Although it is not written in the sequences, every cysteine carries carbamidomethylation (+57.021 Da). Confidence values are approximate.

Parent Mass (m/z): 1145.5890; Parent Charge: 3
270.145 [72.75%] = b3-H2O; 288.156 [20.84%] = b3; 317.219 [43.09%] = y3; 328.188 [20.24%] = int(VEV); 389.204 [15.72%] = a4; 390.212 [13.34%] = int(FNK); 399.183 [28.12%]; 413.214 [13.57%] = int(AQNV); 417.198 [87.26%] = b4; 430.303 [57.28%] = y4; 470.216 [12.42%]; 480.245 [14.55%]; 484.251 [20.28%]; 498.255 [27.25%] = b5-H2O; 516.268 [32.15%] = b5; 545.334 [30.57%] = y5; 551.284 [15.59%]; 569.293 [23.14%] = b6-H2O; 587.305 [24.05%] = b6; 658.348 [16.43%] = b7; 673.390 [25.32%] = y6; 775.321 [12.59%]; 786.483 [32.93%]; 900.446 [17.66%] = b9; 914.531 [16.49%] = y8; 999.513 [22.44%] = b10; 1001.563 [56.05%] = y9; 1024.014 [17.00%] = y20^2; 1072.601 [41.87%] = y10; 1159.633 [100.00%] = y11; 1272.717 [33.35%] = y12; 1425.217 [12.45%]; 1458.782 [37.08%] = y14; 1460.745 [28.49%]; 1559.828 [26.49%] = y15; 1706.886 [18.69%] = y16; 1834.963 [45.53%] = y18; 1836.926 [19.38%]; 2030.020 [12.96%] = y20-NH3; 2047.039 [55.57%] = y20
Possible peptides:
1) STVEVAAQNVFNKPN[Deamidated]GAFTGEISASQLQDLGIK (0.90)
PTMs: deamidation on N15
Elemental formula: C150H240N40O52
Error: +2.5 ppm
Protein's organism: Sordaria macrospora
Measured neutral mass: 3433.745 Da

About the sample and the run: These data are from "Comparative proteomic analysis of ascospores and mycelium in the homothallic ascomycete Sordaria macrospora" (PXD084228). The specimen is from Sordaria macrospora. Conditions of this sample: genotype: wild type; medium: SWG medium. The proteins were cleaved with trypsin. MS/MS on Q Exactive HF, fragmentation by HCD.